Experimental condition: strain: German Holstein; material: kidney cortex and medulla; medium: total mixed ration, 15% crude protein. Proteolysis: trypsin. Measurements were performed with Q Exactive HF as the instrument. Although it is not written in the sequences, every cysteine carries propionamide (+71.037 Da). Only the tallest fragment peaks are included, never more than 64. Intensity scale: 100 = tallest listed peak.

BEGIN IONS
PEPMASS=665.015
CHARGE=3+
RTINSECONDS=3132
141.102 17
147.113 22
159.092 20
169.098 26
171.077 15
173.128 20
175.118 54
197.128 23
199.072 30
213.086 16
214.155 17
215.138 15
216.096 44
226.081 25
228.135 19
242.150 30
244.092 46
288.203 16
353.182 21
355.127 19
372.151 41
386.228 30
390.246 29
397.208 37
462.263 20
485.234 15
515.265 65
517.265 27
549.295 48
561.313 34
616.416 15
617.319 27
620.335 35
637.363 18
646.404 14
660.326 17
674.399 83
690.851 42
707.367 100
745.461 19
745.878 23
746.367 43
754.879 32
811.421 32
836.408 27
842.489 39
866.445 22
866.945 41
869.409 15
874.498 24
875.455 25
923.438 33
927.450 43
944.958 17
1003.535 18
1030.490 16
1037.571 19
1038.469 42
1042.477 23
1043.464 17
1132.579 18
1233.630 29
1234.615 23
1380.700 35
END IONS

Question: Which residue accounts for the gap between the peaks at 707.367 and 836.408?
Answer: The step is 129.041; glutamate (E) has residue mass 129.043 and matches it.

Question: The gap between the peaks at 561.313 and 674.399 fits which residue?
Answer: Gap 113.086: leucine or isoleucine (L/I), residue mass 113.084.

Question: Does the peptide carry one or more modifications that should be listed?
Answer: No, nothing to report.

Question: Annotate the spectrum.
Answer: 707.367 [y7], 674.399 [b7], 175.118 [y1], 549.295 [y5], 1038.469 [y10], 842.489 [b9], 397.208 [PALD internal], 620.335 [y6], 561.313 [b6], 923.438 [y9], 386.228 [b8 2+], 836.408 [y8], 462.263 [y4], 660.326 [y13 2+], 288.203 [y2], 646.404 [a7]

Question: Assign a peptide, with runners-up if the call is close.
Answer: VHGPGILPALDSESASSSIR
Conf.: 0.99
Not ruled out: -

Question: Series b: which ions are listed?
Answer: b6, b7, b8 and b9.

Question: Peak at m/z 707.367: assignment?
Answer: The m/z 707.367 peak is y7, meaning the last 7 residues (SASSSIR), charge 1+.

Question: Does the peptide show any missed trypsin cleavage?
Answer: None were missed.